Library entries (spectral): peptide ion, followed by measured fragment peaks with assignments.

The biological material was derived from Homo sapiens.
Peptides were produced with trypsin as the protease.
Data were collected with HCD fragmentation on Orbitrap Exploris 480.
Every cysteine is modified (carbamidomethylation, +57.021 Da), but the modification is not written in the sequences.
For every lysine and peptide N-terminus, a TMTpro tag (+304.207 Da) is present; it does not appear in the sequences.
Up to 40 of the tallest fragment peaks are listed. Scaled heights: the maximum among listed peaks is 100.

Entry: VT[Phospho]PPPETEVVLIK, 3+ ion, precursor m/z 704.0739
110.071 15
120.081 9
159.092 6
230.170 9
231.098 9 internal ET
278.692 20
292.690 17
305.214 11 whole tag
310.140 10
376.207 14
390.205 11
404.283 16 b1
407.193 10
421.209 6 internal PPPE
451.320 100 y1
454.264 21
487.320 89 b2-H3PO4
495.783 47
503.252 11
504.245 12
540.382 9
544.771 27
553.777 9
560.303 15
564.404 83 y2
569.309 8
584.372 26 b3-H3PO4
585.297 22 b2
609.292 21
651.298 10 internal PPPETE
677.488 47 y3
681.426 8 b4-H3PO4
682.350 8 b3
776.556 20 y4
779.402 15 b4
840.421 15
907.521 7 b6-H3PO4
1005.498 15 b6
1088.536 8 b7-H2O
1235.586 12 b8
How sure: 99%

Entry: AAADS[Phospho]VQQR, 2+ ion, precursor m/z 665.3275
112.087 7 imm(R-NH3)
175.119 18 y1
272.171 6
286.151 7 y2-NH3
305.214 6 whole tag
348.258 5 a1
376.252 11 b1
387.227 9
392.246 6
396.199 4
414.209 4 y3-NH3
447.289 4 b2
518.326 8 b3
530.304 11 y4
567.293 8
599.326 26 y5-H3PO4
607.015 4
607.336 9
616.339 100 prec-H3PO4²⁺
625.342 34
633.352 10 b4
697.327 5
702.374 8 b5-H3PO4
714.353 5 y6-H3PO4
785.390 5 y7-H3PO4
801.440 13 b6-H3PO4
856.428 7 y8-H3PO4
927.466 4
929.504 4 b7-H3PO4
1000.501 5
1053.517 11
1054.513 11
1059.533 5
1070.536 35
1071.534 66
1074.546 20
1076.551 18
1077.554 20
1088.547 5
1089.537 12
How sure: 99%

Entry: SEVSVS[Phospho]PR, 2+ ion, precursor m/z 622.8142
175.119 9 y1
255.145 3 y2-NH3
272.172 32 y2
324.167 4
341.193 2 y3-H3PO4
392.247 3 b1
423.235 2
440.262 2 y4-H3PO4
472.772 4
521.289 8 b2
527.294 2 y5-H3PO4
538.352 4
543.809 2
564.820 4
565.312 3
573.825 100 prec-H3PO4²⁺
582.831 11
592.362 3 a3
620.357 10 b3
626.362 7 y6-H3PO4
689.379 2 b4-H2O
707.389 10 b4
755.404 2 y7-H3PO4
806.460 2 b5
842.435 2
875.479 13 b6-H3PO4
893.490 3
914.471 2
917.481 2
968.487 7
971.492 2
973.503 2
974.504 3
985.508 22
986.508 49
989.516 13
991.526 16
1004.517 3
1014.504 2
1015.508 3
How sure: 99%

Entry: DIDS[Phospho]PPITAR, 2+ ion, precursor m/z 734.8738
110.071 7
175.119 14 y1
230.170 7
305.214 8 whole tag
393.719 9
407.716 6
420.242 16 b1
451.319 6
473.305 11
524.827 4
533.327 6 b2
546.356 5
548.376 4
557.341 3 y5
594.362 4
633.363 5
636.381 6 y6-H2O
637.366 10 y6-NH3
648.351 15 b3
654.393 100 y6
685.883 41 prec-H3PO4²⁺
694.888 35
717.373 37 b4-H3PO4
723.416 13 y7-H3PO4
741.426 12
814.425 4 b5-H3PO4
821.403 4
838.442 4 y8-H3PO4
951.526 12 y9-H3PO4
1192.604 4
1193.600 4
1209.624 9
1210.621 23
1213.639 9
1214.635 10
1215.639 12
1227.636 4
1228.634 9
1233.651 4
1234.647 4
How sure: 99%